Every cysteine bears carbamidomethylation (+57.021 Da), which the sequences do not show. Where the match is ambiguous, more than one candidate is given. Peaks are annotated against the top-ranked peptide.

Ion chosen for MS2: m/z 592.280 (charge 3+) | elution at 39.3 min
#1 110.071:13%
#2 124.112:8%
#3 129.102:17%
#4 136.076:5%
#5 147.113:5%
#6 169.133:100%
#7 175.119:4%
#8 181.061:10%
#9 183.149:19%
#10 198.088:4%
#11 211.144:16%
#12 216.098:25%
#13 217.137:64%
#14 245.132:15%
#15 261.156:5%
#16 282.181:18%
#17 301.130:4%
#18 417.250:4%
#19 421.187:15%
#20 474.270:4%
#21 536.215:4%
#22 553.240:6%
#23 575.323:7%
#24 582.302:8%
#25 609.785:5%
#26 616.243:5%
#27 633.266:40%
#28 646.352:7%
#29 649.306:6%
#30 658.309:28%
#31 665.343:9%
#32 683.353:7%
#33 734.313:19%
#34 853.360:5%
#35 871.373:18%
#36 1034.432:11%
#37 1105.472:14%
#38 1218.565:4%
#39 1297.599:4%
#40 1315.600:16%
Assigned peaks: 147.113 -> y1+; 261.156 -> y2+; 421.187 -> y3+; 536.215 -> y4+; 633.266 -> y5+; 734.313 -> y6+; 871.373 -> y7+; 1034.432 -> y8+; 1105.472 -> y9+; 553.240 -> y9++; 1218.565 -> y10+; 609.785 -> y10++; 1315.600 -> y11+; 658.309 -> y11++; 245.132 -> b2+; 129.102 -> y1-H2O+; 616.243 -> y5-NH3+; 853.360 -> y7-H2O+; 1297.599 -> y11-H2O+; 649.306 -> y11-H2O++; 217.137 -> a2+; 183.149 -> internal PL-CO; 198.088 -> internal SQ-H2O; 211.144 -> internal PL; 216.098 -> internal SQ; 282.181 -> internal PLA; 301.130 -> internal YH; 582.302 -> internal PLAYH; 683.353 -> internal PLAYHT; 110.071 -> immonium H; 136.076 -> immonium Y
Likeliest peptide: LMSQPLAYHTPDCNK
Estimated confidence: 99%
Elemental formula: C76H119N21O24S2 | Monoisotopic mass: 1773.8178 Da | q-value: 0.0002 | Protein: Betaine--homocysteine S-methyltransferase 1 (BHMT, Q93088) | Organism: Homo sapiens | Precursor neutral mass: 1773.818 Da | Residues the ladder does not order: L1-M2, S3-Q4

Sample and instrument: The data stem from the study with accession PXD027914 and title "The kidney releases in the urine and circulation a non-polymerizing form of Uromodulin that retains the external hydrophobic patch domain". Sample source (organism): Homo sapiens. Experimental condition: material: urine; method: Orbitrap Exploris 480, FAIMS 3 compensation voltages, 180 min gradient. Enzymatic digestion was performed using trypsin. Note that fragmentation was by HCD.